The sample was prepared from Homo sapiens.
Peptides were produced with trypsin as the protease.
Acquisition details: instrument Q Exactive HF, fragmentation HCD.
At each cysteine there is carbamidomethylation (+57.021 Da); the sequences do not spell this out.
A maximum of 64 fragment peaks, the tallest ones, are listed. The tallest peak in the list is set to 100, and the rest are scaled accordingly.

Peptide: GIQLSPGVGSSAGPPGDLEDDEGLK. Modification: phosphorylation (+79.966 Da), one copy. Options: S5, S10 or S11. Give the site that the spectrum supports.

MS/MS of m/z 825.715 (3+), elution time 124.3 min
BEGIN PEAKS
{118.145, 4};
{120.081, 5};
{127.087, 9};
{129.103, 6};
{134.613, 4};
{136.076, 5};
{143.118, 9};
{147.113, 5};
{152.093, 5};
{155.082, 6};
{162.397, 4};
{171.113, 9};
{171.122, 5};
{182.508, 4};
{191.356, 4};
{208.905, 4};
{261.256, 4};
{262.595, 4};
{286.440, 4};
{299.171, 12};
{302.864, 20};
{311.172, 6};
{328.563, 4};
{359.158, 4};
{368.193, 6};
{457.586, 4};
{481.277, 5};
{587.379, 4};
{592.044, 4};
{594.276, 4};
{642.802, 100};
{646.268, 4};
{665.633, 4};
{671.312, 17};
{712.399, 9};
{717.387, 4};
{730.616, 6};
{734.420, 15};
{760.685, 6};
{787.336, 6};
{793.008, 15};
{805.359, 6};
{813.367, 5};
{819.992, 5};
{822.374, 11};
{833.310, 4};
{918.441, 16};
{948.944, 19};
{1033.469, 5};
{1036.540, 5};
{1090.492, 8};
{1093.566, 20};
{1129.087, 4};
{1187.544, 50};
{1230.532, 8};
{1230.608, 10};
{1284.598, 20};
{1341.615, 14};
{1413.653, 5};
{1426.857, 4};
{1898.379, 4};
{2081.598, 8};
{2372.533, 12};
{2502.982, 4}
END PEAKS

The modification lies on S5, hence GIQLS(+79.97)PGVGSSAGPPGDLEDDEGLK. The observation of y_17 2+ at 822.374 and y_20 2+ at 948.944 is consistent with S5 and inconsistent with S10. Fits S5, not S11: y_17 2+ at 822.374 and y_20 2+ at 948.944.

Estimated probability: 98%
Fragment ions: 127.087 int PG-CO, 129.103 y_1-H2O, 143.118 a_2, 147.113 y_1, 155.082 int PG, 171.113 b_2, 299.171 b_3, 311.172 int PGVG, 481.277 b_5-H3PO4, 594.276 y_11 2+, 642.802 y_12 2+, 671.312 y_13 2+, 734.420 b_8-H3PO4, 805.359 y_7, 813.367 y_17-H2O 2+, 822.374 y_17 2+, 918.441 y_8, 948.944 y_20 2+, 1033.469 y_9, 1036.540 b_12-H3PO4, 1090.492 y_10, 1093.566 b_13-H3PO4, 1187.544 y_11, 1284.598 y_12, 1341.615 y_13